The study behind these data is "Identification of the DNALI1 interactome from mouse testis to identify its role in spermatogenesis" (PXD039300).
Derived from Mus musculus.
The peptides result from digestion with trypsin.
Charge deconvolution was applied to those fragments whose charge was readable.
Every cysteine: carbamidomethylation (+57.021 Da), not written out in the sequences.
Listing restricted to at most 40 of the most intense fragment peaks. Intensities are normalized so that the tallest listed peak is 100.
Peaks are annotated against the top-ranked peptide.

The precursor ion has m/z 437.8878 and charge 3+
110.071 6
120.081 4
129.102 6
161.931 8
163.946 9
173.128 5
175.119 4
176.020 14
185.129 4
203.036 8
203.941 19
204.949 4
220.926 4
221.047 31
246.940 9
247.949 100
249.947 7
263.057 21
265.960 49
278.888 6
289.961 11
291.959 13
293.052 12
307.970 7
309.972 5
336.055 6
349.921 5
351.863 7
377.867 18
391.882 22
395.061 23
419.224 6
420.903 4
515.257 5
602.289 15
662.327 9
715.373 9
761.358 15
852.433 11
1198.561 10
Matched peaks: y1 +R (175.12) | y4 +PEN (515.26) | y5 +S (602.29) | y6 +I (715.37) | y7 +H (852.43) | y10 +SCV (1198.56) | a2 (173.13) | imm. H (110.07)
Suggested sequence: LSCVHISPENR, highly likely, 90%
Modified residues: only the fixed ones
Formula: C54H90N18O18S
Calculated mass: 1310.6401 Da
Error: +1.1 ppm
Intensity explained: 12%
Cleavages seen: 6 of 10
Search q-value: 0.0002
From protein: Sperm acrosome membrane-associated protein 1 (Spaca1, Q9DA48)
Location: 146-156